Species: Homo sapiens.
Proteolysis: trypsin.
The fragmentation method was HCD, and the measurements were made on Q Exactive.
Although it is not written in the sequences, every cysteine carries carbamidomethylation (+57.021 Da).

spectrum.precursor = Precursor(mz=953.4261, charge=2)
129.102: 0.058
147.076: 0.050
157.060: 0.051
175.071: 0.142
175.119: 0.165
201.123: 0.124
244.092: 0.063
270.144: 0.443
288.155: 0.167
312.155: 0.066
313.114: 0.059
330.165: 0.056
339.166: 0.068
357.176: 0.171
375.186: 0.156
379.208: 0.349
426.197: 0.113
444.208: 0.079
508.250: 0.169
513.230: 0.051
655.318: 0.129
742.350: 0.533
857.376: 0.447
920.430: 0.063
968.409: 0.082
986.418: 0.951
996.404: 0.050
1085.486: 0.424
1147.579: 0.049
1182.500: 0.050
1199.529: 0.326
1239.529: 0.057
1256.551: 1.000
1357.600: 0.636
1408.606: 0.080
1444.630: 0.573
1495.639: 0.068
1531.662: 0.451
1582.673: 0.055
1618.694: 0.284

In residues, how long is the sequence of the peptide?
The peptide is 18 residues long.

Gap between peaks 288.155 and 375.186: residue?
A difference of 87.031 is observed; it matches serine (S), residue mass 87.032.

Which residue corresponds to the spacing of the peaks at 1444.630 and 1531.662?
The difference is 87.032, which corresponds to serine (S), residue mass 87.032.

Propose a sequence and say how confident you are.
SSLSSSTGNVEDSFEGFR, probability 99%

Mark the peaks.
- y1, 175.119
- y3, 379.208
- y4, 508.250
- y5, 655.318
- y6, 742.350
- y7, 857.376
- y8, 986.418
- y9, 1085.486
- y10, 1199.529
- y11, 1256.551
- y12, 1357.600
- y13, 1444.630
- y14, 1531.662
- y15, 1618.694
- b2, 175.071
- b3, 288.155
- b4, 375.186
- b10, 920.430
- y8-18, 968.409
- y10-17, 1182.500
- y11-17, 1239.529
- b2-18, 157.060
- b3-18, 270.144
- b4-18, 357.176
- b5-18, 444.208
- a2, 147.076
- internal SL, 201.123

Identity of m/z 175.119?
mz=175.119; ion=y1; description=the last residue (R), charge 1+

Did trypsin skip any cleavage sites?
None.